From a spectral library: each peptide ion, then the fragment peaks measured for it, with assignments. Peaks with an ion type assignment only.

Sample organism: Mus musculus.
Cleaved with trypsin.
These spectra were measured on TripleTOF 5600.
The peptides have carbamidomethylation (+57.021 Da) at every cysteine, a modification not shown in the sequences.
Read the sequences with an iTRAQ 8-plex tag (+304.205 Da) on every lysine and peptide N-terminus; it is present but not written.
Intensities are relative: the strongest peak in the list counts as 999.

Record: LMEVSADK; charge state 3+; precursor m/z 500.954
102.055	55	imm(E)
104.052	60	imm(M)
131.081	129	internal SA-CO
159.076	84	internal SA
187.107	28	internal VS
261.090	72	internal ME
274.105	26	internal SAD
305.212	184	whole tag
390.301	136	a_1
418.294	999	b_1
451.317	441	y_1
521.339	110	a_2
548.336	55	y_2-H2O
549.336	469	b_2
566.342	339	y_2
637.381	127	y_3
650.384	124	a_3
678.378	707	b_3
724.412	167	y_4
749.456	26	a_4
777.448	104	b_4
846.470	76	b_5-H2O
Probability correct: 99%